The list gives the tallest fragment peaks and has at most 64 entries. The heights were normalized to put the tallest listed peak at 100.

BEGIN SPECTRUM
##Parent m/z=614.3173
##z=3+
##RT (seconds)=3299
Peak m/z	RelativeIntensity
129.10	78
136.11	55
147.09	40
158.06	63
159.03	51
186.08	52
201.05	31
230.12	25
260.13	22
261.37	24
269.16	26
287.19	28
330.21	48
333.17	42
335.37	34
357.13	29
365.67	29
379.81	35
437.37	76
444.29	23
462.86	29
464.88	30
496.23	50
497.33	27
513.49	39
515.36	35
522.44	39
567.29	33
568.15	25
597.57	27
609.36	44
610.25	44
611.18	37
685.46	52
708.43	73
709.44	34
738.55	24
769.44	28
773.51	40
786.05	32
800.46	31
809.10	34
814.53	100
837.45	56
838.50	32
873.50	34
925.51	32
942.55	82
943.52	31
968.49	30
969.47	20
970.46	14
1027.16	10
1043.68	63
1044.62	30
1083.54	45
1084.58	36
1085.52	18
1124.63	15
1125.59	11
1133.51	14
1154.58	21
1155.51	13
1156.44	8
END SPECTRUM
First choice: RKGPTFADMEVLYWK (prob. 99%)
Mods: none
Calculated mass: 1839.9342 Da
Error: -2.2 ppm
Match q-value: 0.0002
Protein match: Condensin-2 complex subunit H2 (Ncaph2, Q8BSP2)
Residues: 373-387
Neutral mass: 1839.930 Da
Peak assignments: 129.10 a1 or y1-H2O, 136.11 imm(Y), 147.09 y1, 333.17 y2, 379.81 b7^2+, 437.37 b8^2+, 496.23 y3, 567.29 b10^2+, 609.36 y4, 708.43 y5, 709.44 y5 isotope, 837.45 y6, 838.50 y6 isotope, 873.50 b8, 968.49 y7, 969.47 y7 isotope, 1083.54 y8, 1084.58 y8 isotope, 1133.51 b10, 1154.58 y9, 1155.51 y9 isotope

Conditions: The biological material was derived from Mus musculus. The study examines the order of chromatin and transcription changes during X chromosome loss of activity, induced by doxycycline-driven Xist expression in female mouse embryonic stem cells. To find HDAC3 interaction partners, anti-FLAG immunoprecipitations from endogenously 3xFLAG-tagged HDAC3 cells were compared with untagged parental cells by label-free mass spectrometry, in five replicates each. The sample: strain: TX1072 female embryonic stem cell line or derived clone; material: embryonic stem cell nuclear extract; extract: anti-FLAG immunoprecipitation, on-bead digest. Protein cleavage by trypsin. Fragmentation by HCD; spectra measured on Orbitrap Fusion. Fragment tolerance: 0.5 m/z.